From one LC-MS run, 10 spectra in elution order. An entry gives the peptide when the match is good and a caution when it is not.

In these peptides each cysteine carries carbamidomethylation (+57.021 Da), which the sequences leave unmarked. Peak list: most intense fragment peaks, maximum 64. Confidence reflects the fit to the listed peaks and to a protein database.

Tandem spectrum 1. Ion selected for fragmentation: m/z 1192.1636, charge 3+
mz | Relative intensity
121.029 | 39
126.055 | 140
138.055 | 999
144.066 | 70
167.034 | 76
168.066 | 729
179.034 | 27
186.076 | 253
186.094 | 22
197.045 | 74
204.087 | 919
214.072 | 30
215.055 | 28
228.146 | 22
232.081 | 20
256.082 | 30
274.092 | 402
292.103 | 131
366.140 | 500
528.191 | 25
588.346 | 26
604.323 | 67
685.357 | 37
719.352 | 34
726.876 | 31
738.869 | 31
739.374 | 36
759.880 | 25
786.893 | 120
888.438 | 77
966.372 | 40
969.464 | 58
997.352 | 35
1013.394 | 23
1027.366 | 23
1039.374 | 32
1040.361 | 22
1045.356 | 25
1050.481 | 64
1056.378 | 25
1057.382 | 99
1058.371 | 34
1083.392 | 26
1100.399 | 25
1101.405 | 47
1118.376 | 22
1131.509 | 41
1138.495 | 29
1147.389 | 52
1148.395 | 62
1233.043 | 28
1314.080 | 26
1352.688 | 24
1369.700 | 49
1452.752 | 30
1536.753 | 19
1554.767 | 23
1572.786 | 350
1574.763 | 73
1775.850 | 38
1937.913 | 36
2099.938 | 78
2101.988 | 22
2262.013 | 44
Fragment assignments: nothing assigned
Top candidate: no peptide assigned

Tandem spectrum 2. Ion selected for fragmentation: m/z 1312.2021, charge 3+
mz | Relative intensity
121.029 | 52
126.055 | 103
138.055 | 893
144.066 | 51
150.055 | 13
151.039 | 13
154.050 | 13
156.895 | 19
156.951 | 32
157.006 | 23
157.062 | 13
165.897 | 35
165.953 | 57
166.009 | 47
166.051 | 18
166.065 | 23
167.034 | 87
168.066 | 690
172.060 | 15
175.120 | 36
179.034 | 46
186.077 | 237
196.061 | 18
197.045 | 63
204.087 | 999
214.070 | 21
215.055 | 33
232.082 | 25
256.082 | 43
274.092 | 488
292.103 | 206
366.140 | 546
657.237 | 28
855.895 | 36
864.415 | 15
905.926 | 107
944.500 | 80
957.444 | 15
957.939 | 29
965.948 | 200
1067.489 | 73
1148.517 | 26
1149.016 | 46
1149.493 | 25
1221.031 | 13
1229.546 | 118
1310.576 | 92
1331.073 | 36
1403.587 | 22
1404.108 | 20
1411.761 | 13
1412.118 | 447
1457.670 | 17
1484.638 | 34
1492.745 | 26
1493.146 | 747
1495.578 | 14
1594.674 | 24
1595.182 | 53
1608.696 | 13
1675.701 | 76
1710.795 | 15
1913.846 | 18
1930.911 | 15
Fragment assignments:
175.120  y1
944.500  y8
1457.670  y12
138.055  ox HexNAc fragment
144.066  ox HexNAc fragment
168.066  ox HexNAc-2H2O
186.077  ox HexNAc-H2O
204.087  ox HexNAc
274.092  ox NeuAc-H2O
292.103  ox NeuAc
366.140  ox HexHexNAc
657.237  ox HexHexNAcNeuAc
864.415  Y0^2
965.948  Y1^2
1067.489  Y2^2
1148.517  Y3^2
1229.546  Y4^2
1310.576  Y5^2
1930.911  Y1
1149.016  Y3^2 isotope
Top candidate: RN[Glycan:HexNAc4Hex5NeuAc2]HSCEPCQTLAVR at M+2
Confidence in the match: 0.90
Theoretical neutral mass: 3931.5716 Da

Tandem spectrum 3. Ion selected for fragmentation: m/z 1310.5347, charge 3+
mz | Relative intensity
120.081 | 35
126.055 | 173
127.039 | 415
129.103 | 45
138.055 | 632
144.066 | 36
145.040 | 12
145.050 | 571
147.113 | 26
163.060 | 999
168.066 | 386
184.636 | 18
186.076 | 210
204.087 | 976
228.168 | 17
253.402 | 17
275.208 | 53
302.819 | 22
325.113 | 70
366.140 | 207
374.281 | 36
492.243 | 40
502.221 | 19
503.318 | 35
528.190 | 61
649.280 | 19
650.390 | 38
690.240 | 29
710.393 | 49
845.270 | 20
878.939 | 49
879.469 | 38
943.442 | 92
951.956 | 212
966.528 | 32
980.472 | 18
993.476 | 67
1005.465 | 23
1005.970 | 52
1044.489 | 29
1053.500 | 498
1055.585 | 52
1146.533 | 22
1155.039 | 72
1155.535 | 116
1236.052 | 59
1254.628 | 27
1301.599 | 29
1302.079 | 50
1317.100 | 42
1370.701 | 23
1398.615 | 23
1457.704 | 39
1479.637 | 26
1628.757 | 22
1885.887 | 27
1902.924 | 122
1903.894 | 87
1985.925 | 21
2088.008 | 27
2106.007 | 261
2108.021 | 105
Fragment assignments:
147.113  y1
275.208  y2
374.281  y3
503.318  y4
650.390  y5
966.528  y8
1254.628  y11
649.280  b6
129.103  y1-18
502.221  b5-18
138.055  ox HexNAc fragment
144.066  ox HexNAc fragment
168.066  ox HexNAc-2H2O
186.076  ox HexNAc-H2O
204.087  ox HexNAc
366.140  ox HexHexNAc
528.190  ox Hex2HexNAc
951.956  Y0^2
1053.500  Y1^2
1155.039  Y2^2
1236.052  Y3^2
1317.100  Y4^2
1902.924  Y0
2106.007  Y1
120.081  Imm-F
1155.535  Y2^2 isotope
Top candidate: FSDGLESN[Glycan:HexNAc2Hex10]SSTQFEVKK
Confidence in the match: 0.90
Theoretical neutral mass: 3928.5877 Da

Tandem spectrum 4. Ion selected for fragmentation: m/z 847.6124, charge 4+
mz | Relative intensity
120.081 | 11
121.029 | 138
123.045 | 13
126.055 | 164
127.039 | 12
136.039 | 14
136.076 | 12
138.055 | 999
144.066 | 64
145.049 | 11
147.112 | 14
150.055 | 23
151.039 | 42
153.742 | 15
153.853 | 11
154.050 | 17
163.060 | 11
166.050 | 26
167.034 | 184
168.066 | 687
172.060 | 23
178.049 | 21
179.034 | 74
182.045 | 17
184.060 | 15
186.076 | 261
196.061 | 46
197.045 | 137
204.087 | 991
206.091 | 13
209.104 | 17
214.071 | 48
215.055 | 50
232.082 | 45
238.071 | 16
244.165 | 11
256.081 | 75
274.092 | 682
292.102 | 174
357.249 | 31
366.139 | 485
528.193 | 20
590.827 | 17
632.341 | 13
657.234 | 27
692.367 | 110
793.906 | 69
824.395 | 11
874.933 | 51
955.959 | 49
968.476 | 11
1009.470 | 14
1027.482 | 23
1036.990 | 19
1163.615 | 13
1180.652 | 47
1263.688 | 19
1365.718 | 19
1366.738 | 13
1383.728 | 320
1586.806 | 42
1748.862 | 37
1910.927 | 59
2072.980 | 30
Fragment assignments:
147.112  y1
357.249  y3
209.104  b2
824.395  b7
138.055  ox HexNAc fragment
144.066  ox HexNAc fragment
168.066  ox HexNAc-2H2O
186.076  ox HexNAc-H2O
204.087  ox HexNAc
274.092  ox NeuAc-H2O
292.102  ox NeuAc
366.139  ox HexHexNAc
528.193  ox Hex2HexNAc
590.827  Y0^2
657.234  ox HexHexNAcNeuAc
692.367  Y1^2
793.906  Y2^2
874.933  Y3^2
955.959  Y4^2
1036.990  Y5^2
1180.652  Y0
1383.728  Y1
1586.806  Y2
1748.862  Y3
1910.927  Y4
2072.980  Y5
Top candidate: HAN[Glycan:HexNAc4Hex5NeuAc2]WTLTPLK at M+2
Confidence in the match: 0.90
Theoretical neutral mass: 3384.4125 Da

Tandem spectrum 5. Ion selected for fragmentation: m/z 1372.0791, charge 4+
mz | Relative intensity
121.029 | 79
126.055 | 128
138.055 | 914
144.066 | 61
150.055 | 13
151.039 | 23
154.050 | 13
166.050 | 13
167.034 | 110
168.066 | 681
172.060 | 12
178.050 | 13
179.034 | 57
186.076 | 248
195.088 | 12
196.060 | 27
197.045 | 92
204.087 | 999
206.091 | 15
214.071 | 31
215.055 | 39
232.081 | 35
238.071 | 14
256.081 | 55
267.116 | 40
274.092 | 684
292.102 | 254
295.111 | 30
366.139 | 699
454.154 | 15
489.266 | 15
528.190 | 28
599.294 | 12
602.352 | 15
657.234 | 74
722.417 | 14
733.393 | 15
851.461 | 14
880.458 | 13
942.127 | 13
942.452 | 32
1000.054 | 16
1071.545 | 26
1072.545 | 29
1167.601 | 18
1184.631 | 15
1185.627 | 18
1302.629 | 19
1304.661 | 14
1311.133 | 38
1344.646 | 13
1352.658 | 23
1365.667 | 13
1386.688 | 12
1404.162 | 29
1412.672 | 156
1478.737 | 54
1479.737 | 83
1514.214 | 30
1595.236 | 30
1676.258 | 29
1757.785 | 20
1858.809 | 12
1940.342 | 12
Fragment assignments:
489.266  y4
602.352  y5
733.393  y6
880.458  y7
1167.601  y10
1304.661  y11
195.088  b2
599.294  b5
138.055  ox HexNAc fragment
144.066  ox HexNAc fragment
168.066  ox HexNAc-2H2O
186.076  ox HexNAc-H2O
204.087  ox HexNAc
366.139  ox HexHexNAc
528.190  ox Hex2HexNAc
942.127  Y1^3
1311.133  Y0^2
1412.672  Y1^2
1514.214  Y2^2
1595.236  Y3^2
1676.258  Y4^2
Top candidate: HGIQYFNNNTQHSSLFMLNEVK with an N-glycan of about 2864 Da, composition not settled
Confidence in the match: 0.90

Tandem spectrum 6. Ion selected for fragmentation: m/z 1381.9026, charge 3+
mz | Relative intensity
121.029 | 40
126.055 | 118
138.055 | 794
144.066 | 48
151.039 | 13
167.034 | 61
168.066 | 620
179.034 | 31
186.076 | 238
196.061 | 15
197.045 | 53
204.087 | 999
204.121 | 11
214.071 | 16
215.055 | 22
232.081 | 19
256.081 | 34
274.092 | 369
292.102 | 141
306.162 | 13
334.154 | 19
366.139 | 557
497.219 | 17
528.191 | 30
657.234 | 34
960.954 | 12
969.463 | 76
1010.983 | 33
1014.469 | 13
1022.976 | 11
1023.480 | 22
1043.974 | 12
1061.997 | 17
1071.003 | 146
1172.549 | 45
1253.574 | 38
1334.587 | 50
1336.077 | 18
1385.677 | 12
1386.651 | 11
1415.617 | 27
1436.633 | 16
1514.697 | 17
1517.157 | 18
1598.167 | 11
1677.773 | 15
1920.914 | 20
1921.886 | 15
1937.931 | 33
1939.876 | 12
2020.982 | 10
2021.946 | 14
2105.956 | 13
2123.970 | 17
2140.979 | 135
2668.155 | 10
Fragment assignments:
334.154  b2
497.219  b3
1385.677  b11
1514.697  b12
1677.773  b13
306.162  a2
138.055  ox HexNAc fragment
144.066  ox HexNAc fragment
168.066  ox HexNAc-2H2O
186.076  ox HexNAc-H2O
204.087  ox HexNAc
274.092  ox NeuAc-H2O
292.102  ox NeuAc
366.139  ox HexHexNAc
528.191  ox Hex2HexNAc
657.234  ox HexHexNAcNeuAc
969.463  Y0^2
1071.003  Y1^2
1172.549  Y2^2
1253.574  Y3^2
1334.587  Y4^2
1415.617  Y5^2
1937.931  Y0
2140.979  Y1
2668.155  Y4
Top candidate: WFYIASAFRNEEYN[Glycan:HexNAc4Hex5NeuAc2]K at M+1
Confidence in the match: 0.90
Theoretical neutral mass: 4141.6832 Da

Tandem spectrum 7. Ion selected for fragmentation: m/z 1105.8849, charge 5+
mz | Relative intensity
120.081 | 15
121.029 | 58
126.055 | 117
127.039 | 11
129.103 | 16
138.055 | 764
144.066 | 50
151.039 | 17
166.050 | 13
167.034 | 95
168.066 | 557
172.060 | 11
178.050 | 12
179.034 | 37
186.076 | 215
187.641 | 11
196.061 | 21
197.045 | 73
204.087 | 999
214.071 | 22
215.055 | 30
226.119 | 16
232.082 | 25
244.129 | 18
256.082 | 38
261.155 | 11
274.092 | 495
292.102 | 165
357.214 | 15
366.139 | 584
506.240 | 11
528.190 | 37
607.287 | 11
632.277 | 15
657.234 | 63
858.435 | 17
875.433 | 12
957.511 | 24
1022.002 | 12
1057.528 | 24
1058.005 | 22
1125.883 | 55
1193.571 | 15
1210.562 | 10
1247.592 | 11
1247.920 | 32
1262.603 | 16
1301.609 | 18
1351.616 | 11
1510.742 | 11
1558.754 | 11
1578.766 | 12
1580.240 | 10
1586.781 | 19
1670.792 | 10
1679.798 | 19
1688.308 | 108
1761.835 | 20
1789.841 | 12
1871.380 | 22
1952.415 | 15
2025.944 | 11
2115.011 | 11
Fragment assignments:
261.155  y2
506.240  y4
607.287  y5
244.129  b2
357.214  b3
632.277  b5
858.435  b7
957.511  b8
1022.002  b17^2
1057.528  b18^2
129.103  y1-18
1761.835  y15-18
226.119  b2-18
2025.944  b17-17
138.055  ox HexNAc fragment
144.066  ox HexNAc fragment
168.066  ox HexNAc-2H2O
186.076  ox HexNAc-H2O
204.087  ox HexNAc
366.139  ox HexHexNAc
528.190  ox Hex2HexNAc
1125.883  Y1^3
1193.571  Y2^3
1247.592  Y3^3
1301.609  Y4^3
1586.781  Y0^2
1688.308  Y1^2
1789.841  Y2^2
120.081  Imm-F
1247.920  Y3^3 isotope
Top candidate: DKICDLLVANNHFAHFFAPQNLTNMNK carrying about 2353 Da of N-glycan of unsettled composition
Confidence in the match: 0.90

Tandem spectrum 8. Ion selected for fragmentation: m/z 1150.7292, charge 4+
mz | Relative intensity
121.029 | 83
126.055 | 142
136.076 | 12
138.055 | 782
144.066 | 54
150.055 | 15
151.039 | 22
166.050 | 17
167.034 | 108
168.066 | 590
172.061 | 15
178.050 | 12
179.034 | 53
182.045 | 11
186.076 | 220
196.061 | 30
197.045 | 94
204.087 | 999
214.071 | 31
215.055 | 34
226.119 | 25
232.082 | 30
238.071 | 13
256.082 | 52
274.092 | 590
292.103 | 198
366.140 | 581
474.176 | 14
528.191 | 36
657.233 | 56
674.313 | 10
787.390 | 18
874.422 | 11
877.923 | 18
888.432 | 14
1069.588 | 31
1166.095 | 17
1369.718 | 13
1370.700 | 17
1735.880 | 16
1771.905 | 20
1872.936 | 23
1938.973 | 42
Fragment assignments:
474.176  y4
787.390  y7
888.432  y8
138.055  ox HexNAc fragment
144.066  ox HexNAc fragment
168.066  ox HexNAc-2H2O
186.076  ox HexNAc-H2O
204.087  ox HexNAc
366.140  ox HexHexNAc
528.191  ox Hex2HexNAc
1735.880  Y0
1938.973  Y1
226.119  PQ internal
Top candidate: ALPQPQNVTSLLGCTH with an N-glycan of about 2864 Da, composition not settled
Confidence in the match: 0.90

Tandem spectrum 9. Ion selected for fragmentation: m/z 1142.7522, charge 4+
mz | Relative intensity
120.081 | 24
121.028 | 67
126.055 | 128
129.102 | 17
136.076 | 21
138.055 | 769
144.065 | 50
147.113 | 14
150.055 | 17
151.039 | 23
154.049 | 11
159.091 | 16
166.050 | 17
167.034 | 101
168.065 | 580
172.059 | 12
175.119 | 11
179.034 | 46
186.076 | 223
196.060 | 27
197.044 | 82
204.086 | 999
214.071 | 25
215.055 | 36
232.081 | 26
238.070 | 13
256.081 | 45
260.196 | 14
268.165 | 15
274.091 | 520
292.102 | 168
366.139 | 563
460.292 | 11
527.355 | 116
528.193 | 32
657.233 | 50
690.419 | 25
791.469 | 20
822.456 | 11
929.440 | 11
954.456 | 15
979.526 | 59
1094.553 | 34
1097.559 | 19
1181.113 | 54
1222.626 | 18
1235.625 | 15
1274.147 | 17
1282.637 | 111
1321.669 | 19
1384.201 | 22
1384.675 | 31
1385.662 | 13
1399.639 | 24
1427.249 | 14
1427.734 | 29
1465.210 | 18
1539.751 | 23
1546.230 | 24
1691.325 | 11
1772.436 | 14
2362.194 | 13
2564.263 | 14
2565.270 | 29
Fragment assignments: nothing assigned
Top candidate: no reliable match

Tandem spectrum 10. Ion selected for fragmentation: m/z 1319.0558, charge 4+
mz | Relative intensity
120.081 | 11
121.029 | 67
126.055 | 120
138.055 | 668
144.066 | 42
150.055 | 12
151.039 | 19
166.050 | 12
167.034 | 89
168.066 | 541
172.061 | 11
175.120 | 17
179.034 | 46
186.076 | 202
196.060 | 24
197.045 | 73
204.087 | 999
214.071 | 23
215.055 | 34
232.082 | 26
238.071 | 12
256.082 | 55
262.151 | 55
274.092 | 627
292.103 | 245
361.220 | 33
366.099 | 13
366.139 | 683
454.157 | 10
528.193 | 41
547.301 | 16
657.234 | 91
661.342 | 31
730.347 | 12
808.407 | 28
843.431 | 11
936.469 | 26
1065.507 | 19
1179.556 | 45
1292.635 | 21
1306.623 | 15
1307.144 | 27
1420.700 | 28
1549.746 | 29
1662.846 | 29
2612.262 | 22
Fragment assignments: nothing assigned
Top candidate: no reliable match

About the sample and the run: Taxonomy: Homo sapiens. Recorded for this sample: material: serum; clinical group: HLA-conferred type 1 diabetes risk; time: time of delivery. Proteins were cut into peptides with trypsin. Instrument = Q Exactive HF; fragmentation = HCD.